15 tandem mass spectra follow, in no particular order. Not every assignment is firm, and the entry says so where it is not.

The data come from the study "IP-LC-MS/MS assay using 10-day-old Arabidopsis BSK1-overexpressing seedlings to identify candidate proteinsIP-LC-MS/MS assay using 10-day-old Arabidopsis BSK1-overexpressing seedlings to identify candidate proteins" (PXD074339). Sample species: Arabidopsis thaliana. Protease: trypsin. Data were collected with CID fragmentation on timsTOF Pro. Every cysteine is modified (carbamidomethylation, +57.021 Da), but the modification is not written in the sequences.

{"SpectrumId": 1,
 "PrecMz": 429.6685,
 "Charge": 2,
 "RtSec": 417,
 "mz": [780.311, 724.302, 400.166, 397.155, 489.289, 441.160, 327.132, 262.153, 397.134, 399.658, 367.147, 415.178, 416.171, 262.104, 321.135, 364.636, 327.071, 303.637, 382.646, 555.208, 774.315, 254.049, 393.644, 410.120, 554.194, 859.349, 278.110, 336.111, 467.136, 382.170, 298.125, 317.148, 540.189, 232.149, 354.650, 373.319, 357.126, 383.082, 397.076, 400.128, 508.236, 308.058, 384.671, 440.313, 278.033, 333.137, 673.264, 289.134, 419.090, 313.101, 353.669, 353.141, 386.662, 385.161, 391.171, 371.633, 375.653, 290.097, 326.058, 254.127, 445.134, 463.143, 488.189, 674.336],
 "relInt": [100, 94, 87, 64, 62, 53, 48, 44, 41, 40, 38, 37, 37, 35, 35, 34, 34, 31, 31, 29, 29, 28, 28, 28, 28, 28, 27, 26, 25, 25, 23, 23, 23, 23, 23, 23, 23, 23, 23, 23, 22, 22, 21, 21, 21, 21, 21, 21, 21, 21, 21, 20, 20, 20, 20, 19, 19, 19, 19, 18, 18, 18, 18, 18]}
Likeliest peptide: no reliable match

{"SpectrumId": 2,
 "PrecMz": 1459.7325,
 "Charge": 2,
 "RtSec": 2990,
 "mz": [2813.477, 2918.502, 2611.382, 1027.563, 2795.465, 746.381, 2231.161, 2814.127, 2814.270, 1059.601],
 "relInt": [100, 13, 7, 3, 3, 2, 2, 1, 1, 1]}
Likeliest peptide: no reliable match

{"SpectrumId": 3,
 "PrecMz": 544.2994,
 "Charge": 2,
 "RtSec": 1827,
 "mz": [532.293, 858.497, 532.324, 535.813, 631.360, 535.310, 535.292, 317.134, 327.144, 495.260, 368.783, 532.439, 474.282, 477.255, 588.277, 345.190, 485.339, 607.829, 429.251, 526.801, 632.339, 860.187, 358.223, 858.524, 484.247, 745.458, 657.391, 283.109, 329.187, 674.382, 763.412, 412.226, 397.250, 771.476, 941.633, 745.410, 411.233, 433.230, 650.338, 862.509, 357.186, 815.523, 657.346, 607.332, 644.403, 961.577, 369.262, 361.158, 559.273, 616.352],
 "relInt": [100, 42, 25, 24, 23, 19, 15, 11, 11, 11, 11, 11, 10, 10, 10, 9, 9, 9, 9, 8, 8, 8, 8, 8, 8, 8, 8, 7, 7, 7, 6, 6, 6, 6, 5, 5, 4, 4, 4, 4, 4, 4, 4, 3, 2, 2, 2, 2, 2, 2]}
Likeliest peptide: none found

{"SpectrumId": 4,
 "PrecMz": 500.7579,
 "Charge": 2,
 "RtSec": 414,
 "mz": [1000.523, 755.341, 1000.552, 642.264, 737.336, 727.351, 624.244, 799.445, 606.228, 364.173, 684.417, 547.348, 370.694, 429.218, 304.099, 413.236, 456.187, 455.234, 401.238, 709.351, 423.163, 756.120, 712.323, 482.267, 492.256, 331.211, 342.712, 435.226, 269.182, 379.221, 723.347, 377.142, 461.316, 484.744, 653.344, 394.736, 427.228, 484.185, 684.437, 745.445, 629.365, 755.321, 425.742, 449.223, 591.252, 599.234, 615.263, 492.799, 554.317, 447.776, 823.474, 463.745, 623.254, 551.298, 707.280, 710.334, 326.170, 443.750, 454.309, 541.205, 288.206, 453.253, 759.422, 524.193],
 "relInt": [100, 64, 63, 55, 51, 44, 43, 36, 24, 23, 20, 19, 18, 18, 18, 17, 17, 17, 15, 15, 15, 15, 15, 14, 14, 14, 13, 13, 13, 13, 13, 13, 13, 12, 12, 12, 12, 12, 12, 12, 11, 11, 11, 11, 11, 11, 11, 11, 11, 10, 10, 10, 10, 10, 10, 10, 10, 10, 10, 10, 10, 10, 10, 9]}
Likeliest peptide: SNDHSTIVK (0.85)
What each peak is: precursor = 1000.523, b(7) = 755.341, b(6) = 642.264, b(7)-H2O = 737.336, a(7) = 727.351, b(6)-H2O = 624.244, y(7) = 799.445, y(6) = 684.417, y(5) = 547.348, precursor-NH3++ = 492.256, y(6)++ = 342.712, b(5) = 541.205

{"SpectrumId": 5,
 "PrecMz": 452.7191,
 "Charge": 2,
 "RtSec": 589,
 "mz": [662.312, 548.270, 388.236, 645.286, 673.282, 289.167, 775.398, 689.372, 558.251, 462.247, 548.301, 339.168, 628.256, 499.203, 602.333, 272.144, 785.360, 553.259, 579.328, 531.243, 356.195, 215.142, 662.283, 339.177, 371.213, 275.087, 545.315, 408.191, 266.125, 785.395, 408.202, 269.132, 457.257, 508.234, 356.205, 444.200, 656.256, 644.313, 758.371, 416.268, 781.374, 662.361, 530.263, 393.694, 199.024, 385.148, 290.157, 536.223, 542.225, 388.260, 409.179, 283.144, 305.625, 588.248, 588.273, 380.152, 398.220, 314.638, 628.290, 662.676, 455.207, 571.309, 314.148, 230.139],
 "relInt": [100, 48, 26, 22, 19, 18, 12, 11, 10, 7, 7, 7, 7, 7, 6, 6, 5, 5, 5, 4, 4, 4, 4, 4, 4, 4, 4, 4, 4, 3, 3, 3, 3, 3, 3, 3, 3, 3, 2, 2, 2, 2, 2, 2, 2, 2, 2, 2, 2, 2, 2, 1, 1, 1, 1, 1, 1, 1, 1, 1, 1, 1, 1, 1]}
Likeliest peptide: ELNCVNR (0.95)
What each peak is: y(5) = 662.312, y(4) = 548.270, y(3) = 388.236, y(5)-NH3 = 645.286, y(2) = 289.167, y(6) = 775.398, b(3)-H2O = 339.168, b(4)-H2O = 499.203, y(4)-NH3 = 531.243, a(2) = 215.142, y(3)-NH3 = 371.213, internal-NC = 275.087, y(4)-NH3++ = 266.125, y(6)-NH3 = 758.371

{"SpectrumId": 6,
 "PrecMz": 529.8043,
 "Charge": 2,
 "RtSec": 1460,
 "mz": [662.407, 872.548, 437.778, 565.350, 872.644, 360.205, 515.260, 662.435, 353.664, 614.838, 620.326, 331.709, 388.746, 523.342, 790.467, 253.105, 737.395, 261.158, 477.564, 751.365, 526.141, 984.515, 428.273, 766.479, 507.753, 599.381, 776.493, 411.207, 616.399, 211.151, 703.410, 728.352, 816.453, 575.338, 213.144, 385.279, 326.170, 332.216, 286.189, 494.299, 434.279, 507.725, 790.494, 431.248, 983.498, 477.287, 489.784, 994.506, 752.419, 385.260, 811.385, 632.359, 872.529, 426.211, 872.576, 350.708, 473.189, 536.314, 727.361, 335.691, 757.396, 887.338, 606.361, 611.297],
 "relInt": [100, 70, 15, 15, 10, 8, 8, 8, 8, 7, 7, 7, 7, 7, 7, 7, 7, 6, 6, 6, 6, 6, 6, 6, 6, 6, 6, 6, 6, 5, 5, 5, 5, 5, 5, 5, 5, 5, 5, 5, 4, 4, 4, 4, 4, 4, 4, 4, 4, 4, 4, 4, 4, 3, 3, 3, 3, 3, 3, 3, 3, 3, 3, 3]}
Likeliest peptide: not identified

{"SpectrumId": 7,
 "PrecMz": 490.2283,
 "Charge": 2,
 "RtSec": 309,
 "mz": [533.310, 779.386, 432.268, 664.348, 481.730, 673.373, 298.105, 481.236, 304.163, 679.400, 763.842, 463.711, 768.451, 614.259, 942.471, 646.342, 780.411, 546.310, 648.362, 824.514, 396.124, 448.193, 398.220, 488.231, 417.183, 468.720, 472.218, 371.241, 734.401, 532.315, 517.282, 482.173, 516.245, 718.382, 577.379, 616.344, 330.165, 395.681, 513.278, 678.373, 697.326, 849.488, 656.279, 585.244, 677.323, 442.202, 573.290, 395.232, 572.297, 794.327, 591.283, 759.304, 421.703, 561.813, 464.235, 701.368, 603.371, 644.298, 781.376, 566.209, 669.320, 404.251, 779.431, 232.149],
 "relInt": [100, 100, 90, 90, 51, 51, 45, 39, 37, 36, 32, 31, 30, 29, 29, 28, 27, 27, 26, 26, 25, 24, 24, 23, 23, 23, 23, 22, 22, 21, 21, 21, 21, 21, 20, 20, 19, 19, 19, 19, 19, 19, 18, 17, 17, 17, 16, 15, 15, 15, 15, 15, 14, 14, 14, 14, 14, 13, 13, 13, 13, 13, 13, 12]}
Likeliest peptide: EADMTKER (0.50)
What each peak is: y(4) = 533.310, y(6) = 779.386, y(5) = 664.348, b(3)-H2O = 298.105, y(2) = 304.163, y(5)-H2O = 646.342

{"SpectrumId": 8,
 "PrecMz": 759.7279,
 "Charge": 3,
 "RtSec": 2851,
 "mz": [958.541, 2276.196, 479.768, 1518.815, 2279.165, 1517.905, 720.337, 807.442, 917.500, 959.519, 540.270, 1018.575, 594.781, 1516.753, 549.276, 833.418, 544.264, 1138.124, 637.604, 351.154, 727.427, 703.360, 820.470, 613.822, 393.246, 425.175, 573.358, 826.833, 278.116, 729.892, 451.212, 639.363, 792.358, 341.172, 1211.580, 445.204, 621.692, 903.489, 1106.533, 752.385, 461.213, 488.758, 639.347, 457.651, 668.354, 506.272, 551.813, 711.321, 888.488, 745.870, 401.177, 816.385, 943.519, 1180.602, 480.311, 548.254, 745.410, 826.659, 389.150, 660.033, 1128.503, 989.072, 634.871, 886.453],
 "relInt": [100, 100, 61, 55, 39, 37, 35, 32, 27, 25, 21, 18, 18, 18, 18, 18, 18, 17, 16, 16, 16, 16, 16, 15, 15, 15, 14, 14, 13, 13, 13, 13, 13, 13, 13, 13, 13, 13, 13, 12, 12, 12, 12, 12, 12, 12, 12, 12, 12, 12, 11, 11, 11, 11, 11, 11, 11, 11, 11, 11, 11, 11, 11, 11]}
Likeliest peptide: not identified

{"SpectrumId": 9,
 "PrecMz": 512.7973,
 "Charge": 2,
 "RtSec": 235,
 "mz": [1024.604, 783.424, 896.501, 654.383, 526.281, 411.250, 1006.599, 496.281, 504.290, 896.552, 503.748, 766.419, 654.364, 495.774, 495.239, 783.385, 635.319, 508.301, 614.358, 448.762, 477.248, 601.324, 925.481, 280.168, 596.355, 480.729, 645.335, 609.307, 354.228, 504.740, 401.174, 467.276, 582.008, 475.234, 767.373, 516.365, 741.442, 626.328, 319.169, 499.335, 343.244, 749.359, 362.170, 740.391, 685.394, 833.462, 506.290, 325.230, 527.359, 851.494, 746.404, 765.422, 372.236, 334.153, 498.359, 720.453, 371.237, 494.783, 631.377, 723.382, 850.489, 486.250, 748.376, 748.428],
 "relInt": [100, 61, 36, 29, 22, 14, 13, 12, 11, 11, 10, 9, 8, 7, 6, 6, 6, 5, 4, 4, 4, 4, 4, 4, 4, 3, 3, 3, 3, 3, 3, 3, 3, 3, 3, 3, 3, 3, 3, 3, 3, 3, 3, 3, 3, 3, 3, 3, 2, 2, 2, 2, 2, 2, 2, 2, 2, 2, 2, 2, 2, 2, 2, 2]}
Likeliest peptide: KIEKDVHR (0.98)
What each peak is: precursor = 1024.604, y(6) = 783.424, y(7) = 896.501, y(4) = 526.281, y(3) = 411.250, precursor-NH3++ = 504.290, y(5) = 654.364, b(5) = 614.358, y(7)++ = 448.762, b(5)-H2O = 596.355, b(4) = 499.335, a(3) = 343.244, b(7)-NH3 = 833.462, y(6)-H2O = 765.422, b(3) = 371.237, b(7) = 850.489

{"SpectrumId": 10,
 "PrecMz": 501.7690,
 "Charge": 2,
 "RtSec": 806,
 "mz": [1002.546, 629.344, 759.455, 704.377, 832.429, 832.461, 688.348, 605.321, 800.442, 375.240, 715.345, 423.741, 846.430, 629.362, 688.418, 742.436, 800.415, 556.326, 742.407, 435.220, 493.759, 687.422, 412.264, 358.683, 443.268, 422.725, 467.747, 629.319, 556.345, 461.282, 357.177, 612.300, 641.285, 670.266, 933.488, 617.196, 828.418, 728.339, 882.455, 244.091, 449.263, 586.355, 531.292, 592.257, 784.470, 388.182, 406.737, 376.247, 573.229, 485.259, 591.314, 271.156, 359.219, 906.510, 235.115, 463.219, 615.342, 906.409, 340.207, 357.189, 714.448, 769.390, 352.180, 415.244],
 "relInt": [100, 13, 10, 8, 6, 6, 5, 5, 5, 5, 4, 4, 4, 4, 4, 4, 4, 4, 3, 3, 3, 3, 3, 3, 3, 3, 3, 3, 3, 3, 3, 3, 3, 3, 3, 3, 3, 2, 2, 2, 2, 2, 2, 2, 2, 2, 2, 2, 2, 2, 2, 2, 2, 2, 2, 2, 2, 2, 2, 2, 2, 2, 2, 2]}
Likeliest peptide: NEIRDSIR (0.60)
What each peak is: y(5)-NH3 = 629.344, y(6) = 759.455, y(3) = 375.240, b(6) = 715.345, y(6)-NH3 = 742.407, b(3) = 357.177, b(7) = 828.418, b(2) = 244.091

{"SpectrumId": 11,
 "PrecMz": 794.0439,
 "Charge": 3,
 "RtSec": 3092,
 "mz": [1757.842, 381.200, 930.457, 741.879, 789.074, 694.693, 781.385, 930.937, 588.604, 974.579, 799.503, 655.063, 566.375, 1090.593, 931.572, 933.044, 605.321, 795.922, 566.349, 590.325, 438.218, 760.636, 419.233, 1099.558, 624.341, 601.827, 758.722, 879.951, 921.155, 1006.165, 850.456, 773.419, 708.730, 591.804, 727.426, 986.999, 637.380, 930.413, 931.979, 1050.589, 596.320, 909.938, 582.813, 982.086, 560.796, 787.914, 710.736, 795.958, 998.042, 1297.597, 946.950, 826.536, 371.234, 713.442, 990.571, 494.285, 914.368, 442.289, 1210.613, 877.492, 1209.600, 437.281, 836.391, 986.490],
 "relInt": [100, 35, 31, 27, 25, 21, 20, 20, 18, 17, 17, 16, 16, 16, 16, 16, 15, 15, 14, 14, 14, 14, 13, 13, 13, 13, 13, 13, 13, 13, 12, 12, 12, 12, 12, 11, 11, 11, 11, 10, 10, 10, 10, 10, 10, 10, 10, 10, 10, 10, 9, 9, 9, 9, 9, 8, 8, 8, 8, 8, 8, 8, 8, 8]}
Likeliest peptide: unassigned

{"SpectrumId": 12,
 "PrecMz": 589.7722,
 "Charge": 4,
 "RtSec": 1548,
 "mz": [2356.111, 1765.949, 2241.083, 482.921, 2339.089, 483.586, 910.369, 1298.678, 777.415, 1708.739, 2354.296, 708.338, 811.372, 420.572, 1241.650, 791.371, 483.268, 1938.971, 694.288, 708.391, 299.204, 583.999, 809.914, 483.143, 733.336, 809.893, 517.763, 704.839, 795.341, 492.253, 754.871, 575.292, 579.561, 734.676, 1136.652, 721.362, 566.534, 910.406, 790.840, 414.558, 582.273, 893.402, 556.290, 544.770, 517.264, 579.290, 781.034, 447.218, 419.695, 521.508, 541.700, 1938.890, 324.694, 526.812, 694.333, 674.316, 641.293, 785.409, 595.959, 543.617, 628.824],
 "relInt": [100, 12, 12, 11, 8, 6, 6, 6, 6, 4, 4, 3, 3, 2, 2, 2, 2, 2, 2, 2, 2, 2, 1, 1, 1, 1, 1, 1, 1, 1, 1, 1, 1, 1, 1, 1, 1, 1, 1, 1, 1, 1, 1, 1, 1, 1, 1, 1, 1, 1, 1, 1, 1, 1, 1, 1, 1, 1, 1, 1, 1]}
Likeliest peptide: DTSDRYGDMGPIRDEGRPYR (0.85)
What each peak is: precursor = 2356.111, y(19) = 2241.083, y(12)+++ = 482.921, b(8) = 910.369, y(11)-NH3 = 1298.678, y(6) = 777.415, b(15) = 1708.739, y(10)-NH3 = 1241.650, y(14)++ = 809.893, b(7) = 795.341, b(17)+++ = 641.293

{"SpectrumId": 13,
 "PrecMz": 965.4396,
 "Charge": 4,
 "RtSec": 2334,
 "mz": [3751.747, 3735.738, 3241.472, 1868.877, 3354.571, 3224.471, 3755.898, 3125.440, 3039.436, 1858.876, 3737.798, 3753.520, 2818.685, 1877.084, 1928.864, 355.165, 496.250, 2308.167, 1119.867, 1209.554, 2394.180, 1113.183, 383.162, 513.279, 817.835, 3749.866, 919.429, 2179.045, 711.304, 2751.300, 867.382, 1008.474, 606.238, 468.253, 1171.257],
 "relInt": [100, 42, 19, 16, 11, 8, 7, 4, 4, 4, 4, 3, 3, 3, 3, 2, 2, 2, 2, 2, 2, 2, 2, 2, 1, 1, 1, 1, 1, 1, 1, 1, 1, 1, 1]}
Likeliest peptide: no reliable match

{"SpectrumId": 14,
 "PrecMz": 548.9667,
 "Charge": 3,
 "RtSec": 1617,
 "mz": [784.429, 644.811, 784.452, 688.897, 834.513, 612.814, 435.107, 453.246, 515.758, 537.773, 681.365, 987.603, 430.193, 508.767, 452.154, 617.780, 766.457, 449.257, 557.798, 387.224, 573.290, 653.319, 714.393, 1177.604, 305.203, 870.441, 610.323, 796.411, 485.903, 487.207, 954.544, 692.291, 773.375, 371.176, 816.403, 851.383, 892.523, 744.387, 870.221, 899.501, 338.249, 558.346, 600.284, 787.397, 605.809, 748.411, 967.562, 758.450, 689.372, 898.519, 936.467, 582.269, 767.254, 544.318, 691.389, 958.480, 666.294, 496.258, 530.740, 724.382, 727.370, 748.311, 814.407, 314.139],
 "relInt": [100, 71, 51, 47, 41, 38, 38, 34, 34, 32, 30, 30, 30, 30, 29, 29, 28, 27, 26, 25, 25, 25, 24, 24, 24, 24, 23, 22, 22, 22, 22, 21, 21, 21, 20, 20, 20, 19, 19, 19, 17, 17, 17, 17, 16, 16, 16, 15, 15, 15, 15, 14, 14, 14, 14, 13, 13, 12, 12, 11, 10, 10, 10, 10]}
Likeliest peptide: no peptide assigned

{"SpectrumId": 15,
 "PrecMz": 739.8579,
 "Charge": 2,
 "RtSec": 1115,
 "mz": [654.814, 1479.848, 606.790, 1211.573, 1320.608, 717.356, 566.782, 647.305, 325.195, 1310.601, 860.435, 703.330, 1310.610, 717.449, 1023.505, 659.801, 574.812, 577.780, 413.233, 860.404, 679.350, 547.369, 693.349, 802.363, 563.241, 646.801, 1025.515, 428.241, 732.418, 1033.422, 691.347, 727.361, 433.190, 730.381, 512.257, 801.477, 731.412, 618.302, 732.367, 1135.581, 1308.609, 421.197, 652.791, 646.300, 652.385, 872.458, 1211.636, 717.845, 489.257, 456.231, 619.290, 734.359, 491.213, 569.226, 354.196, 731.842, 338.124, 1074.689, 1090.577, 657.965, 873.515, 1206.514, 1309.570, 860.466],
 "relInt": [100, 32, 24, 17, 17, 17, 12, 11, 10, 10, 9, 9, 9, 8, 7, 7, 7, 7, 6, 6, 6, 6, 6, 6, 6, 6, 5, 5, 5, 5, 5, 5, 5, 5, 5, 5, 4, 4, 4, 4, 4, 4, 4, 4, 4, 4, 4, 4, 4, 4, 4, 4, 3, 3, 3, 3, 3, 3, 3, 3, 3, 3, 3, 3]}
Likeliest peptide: no confident match